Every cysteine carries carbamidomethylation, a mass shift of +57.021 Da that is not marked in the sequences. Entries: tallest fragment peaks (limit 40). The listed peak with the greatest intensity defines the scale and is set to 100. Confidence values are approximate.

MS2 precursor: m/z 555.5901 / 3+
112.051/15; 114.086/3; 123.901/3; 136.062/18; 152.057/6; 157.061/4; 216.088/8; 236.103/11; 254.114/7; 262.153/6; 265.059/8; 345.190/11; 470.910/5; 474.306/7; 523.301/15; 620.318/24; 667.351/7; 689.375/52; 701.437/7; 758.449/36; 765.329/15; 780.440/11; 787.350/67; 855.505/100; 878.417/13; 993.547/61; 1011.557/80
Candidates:
- KNS(+79.97)LGQGIPS(+79.97)PGPPR	tentative
Labelled peaks:
  523.301 y5
  262.153 y5²⁺
  787.350 y7
  765.329 b7
  878.417 b8
  689.375 y7-H3PO4
  345.190 y7-H3PO4²⁺
  667.351 b7-H3PO4
  780.440 b8-H3PO4

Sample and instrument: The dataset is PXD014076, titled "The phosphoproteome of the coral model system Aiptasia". Sample from Exaiptasia diaphana. The sample: material: whole anemones; extract: TiO2 phosphopeptide enrichment after high pH fractionation. Digest: trypsin. Fragment peaks have been charge-reduced to 1+ wherever their charge could be determined.